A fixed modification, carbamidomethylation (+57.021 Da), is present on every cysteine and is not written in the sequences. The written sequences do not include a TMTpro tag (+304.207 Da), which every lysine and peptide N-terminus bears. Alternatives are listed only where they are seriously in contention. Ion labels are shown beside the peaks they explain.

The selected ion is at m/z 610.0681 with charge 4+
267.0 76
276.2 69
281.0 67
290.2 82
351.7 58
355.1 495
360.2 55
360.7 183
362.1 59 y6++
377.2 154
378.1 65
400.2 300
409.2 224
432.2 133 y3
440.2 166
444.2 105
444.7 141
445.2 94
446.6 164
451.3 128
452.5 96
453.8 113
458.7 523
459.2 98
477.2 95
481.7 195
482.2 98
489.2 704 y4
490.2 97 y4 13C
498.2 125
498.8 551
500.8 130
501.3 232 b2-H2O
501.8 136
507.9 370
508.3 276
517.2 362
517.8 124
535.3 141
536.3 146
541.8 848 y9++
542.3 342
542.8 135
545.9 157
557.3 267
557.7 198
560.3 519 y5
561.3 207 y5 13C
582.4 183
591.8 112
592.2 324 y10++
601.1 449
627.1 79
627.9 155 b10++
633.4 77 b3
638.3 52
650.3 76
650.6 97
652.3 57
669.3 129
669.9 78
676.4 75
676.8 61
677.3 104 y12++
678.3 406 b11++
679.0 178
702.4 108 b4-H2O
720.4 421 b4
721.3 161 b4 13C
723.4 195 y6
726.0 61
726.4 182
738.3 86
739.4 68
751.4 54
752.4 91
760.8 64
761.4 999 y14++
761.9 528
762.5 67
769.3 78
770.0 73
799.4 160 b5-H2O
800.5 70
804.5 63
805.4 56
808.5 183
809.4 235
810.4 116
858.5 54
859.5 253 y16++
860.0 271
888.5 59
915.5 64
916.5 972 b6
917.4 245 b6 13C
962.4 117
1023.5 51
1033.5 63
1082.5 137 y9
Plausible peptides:
* VDNSPVPAGITPDFYAGWAR | 99%
Modifications: only the fixed ones
Elemental formula: C106[13C]7H166N26[15N]2O32
Calculated mass: 2436.2398 Da
Precursor mass error: +1.4 ppm
Bonds covered: 10 of 19
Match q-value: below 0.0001
Protein: Flagellar hook-length control protein FliK (KY5_7610, A0A291QM47)
Protein positions: 80-99
Organism: Streptomyces formicae
Order taken from the database: V1-N3, P5-V6, P7-A8, G9-I10, P12-F14, W18-R20

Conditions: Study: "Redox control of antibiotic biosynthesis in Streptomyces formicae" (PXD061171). Origin (species): Streptomyces formicae. The protease used was trypsin. Note that the data were acquired on Orbitrap Eclipse with CID fragmentation. Fragment tolerance: 0.5 m/z.